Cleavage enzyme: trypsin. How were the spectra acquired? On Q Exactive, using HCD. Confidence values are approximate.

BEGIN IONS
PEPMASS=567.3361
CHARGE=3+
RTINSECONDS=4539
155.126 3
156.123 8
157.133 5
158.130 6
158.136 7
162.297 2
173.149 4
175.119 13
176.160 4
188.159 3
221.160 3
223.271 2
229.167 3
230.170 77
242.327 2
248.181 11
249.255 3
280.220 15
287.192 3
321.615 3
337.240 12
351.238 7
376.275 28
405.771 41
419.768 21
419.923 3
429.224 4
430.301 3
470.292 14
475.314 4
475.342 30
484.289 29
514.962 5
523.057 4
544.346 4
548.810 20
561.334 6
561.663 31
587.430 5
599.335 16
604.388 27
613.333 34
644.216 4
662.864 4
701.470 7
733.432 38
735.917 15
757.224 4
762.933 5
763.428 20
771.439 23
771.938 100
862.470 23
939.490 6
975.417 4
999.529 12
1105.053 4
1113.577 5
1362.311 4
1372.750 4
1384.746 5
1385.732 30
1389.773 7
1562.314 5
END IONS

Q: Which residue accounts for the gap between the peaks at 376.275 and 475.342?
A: The difference is 99.067, which corresponds to valine (V), residue mass 99.068.

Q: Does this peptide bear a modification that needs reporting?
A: Yes (a TMT 6/10/11-plex tag on the N-terminus, a TMT 6/10/11-plex tag on K1 and a TMT 6/10/11-plex tag on K8).

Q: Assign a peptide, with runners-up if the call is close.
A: {"[TMT6plex]-K[TMT6plex]NHEEEVK[TMT6plex]": 0.99}

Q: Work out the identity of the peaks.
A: 376.275 y1; 475.342 y2; 604.388 y3; 733.432 y4; 862.470 y5; 999.529 y6; 1113.577 y7; 587.430 b1; 701.470 b2; 351.238 b2++; 419.768 b3++; 484.289 b4++; 548.810 b5++; 613.333 b6++; 662.864 b7++; 561.334 p-H2O+++; 561.663 p-NH3+++; 230.170 intact tag

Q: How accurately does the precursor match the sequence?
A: We calculate m/z 567.3364, so the error is -0.5 ppm.

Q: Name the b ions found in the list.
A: b1, b2, b3, b4, b5, b6 and b7.

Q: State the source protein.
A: Keratin, type I cytoskeletal 18 (KRT18, P05783), residues 215 to 222.

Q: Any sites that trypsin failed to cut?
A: Yes, 1; the enzyme did not cut after K1.